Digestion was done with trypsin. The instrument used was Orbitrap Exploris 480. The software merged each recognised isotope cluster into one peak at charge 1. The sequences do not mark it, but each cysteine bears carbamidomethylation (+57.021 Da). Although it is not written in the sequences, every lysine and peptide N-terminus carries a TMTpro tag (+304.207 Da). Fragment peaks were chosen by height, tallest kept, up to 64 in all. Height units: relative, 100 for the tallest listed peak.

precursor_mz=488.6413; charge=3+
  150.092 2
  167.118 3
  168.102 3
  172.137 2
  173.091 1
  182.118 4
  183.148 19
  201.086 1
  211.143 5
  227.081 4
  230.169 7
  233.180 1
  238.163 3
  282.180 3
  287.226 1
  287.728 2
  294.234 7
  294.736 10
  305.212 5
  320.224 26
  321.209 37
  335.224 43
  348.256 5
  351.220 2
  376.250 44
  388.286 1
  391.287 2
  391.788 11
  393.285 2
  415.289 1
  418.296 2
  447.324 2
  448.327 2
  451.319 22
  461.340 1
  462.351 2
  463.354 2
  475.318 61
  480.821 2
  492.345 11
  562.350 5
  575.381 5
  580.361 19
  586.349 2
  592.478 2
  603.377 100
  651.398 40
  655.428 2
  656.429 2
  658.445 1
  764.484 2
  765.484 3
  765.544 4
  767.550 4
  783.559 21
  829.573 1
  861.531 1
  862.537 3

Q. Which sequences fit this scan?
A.
1) AVQPLAEK, confident, 99%

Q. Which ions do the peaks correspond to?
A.
- y1+, 451.319
- y2+, 580.361
- y3+, 651.398
- y4+, 764.484
- y5+, 861.531
- b1+, 376.250
- b2+, 475.318
- b3+, 603.377
- y2-H2O+, 562.350
- b3-NH3+, 586.349
- a1+, 348.256
- a2+, 447.324
- a3+, 575.381
- internal-AE-CO, 173.091
- internal-PL-CO, 183.148
- internal-AE, 201.086
- internal-PL, 211.143
- internal-PLA, 282.180
- whole tag, 305.212

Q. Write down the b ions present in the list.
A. b1, b2 and b3.

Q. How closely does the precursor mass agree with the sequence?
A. Error in ppm: +1.1 (calculated m/z 488.6408).

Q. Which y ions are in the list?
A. y1, y2, y3, y4 and y5.